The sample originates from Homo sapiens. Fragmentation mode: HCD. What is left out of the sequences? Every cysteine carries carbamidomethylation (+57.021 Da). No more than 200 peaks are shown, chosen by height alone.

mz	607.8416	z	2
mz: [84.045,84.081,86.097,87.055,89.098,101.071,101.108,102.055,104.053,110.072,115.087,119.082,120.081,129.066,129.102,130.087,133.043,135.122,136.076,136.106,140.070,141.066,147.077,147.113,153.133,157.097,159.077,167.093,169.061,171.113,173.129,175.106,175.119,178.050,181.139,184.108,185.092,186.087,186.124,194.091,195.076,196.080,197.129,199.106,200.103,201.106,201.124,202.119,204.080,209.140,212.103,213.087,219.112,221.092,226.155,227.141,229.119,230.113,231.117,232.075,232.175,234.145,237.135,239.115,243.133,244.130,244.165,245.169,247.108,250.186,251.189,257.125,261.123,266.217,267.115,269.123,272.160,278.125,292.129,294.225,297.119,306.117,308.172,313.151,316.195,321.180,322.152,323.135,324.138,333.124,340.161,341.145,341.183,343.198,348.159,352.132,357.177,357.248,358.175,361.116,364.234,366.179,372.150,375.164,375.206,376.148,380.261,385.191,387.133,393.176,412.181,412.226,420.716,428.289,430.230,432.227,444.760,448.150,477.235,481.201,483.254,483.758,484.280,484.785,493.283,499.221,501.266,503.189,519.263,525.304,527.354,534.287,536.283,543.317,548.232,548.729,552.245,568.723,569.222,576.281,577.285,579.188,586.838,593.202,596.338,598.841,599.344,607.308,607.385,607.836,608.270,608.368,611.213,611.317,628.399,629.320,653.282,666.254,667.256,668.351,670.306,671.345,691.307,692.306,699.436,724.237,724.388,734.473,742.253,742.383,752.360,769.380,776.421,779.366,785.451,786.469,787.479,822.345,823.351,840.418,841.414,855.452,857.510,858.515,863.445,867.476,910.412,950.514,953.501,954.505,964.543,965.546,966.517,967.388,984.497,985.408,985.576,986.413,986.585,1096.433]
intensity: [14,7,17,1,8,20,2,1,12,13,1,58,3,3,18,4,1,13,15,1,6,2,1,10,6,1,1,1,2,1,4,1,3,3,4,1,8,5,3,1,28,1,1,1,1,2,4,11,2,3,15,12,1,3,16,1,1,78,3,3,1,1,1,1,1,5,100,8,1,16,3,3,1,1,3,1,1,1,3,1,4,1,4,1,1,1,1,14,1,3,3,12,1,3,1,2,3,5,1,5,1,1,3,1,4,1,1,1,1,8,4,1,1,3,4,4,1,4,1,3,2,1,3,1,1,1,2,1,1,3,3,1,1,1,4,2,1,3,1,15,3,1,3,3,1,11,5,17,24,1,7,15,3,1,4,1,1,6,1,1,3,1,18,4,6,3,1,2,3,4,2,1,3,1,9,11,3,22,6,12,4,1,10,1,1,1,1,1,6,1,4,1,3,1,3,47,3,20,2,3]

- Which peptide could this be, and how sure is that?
  1) QTQASATVAIPK, probability 0.99

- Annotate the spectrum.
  [(84.045, "immonium Q-NH3"), (84.081, "immonium K-NH3"), (86.097, "immonium L/I"), (101.071, "a1"), (101.108, "immonium K"), (129.102, "y1-H2O"), (130.087, "y1-NH3"), (141.066, "int AS-H2O"), (147.113, "y1"), (159.077, "int AS"), (171.113, "int VA"), (173.129, "int TV-CO"), (200.103, "int QA"), (201.124, "int TV"), (202.119, "a2"), (212.103, "b2-H2O"), (213.087, "b2-NH3"), (226.155, "y2-H2O"), (227.141, "y2-NH3"), (230.113, "b2"), (231.117, "b2 M+1"), (244.165, "y2"), (245.169, "y2 M+1"), (272.160, "int ATV"), (340.161, "b3-H2O"), (341.145, "b3-NH3"), (343.198, "int ATVA"), (357.248, "y3"), (358.175, "b3"), (412.181, "b4-NH3"), (428.289, "y4"), (484.280, "y10-H2O²⁺"), (484.785, "y10-H2O²⁺ M+1"), (493.283, "y10²⁺"), (499.221, "b5-NH3"), (527.354, "y5"), (598.841, "p-H2O²⁺"), (599.344, "p-H2O²⁺ M+1"), (607.836, "p²⁺"), (628.399, "y6"), (670.306, "b7-H2O"), (699.436, "y7"), (769.380, "b8-H2O"), (786.469, "y8"), (787.479, "y8 M+1"), (840.418, "b9-H2O"), (857.510, "y9"), (858.515, "y9 M+1"), (953.501, "b10-H2O"), (954.505, "b10-H2O M+1"), (985.576, "y10"), (986.585, "y10 M+1")]
Looks chimeric with: TQYMDGSGMPK [z=2] - y3 375.206, b3 393.176, y4 432.227, y6 576.281, y7 691.307, y8 822.345, y9 985.408